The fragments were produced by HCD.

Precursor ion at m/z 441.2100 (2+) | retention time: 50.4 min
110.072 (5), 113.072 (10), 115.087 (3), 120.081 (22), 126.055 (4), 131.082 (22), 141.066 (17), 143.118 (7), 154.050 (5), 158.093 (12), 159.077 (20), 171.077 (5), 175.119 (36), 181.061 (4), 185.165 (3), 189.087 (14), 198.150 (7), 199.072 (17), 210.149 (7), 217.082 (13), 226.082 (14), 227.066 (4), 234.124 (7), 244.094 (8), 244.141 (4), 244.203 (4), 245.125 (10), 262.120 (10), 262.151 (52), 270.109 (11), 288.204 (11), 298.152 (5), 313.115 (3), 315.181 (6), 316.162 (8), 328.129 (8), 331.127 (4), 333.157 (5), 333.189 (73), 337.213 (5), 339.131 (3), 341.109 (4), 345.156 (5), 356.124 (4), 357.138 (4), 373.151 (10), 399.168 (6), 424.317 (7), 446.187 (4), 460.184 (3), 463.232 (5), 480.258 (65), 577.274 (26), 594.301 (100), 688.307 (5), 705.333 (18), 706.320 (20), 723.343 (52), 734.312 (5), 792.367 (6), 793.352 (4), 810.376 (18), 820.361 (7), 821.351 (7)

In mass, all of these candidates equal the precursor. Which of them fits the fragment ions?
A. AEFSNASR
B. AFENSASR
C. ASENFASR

It is C, ASENFASR.

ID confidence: 99%
Matched peaks:
y1: 175.119
y2: 262.151
y3: 333.189
y4: 480.258
y5: 594.301
y6: 723.343
y7: 810.376
b2: 159.077
y1-17: 158.093
y2-18: 244.141
y2-17: 245.125
y3-18: 315.181
y3-17: 316.162
y4-17: 463.232
y5-17: 577.274
y6-18: 705.333
y6-17: 706.320
y7-18: 792.367
y7-17: 793.352
b2-18: 141.066
b3-18: 270.109
a2: 131.082
int SE-28: 189.087
int SE-18: 199.072
int SE: 217.082
int EN-18: 226.082
int NF-28: 234.124
int EN: 244.094
int NF: 262.120
int SEN-18: 313.115
int SEN: 331.127
int NFA: 333.157
immonium F: 120.081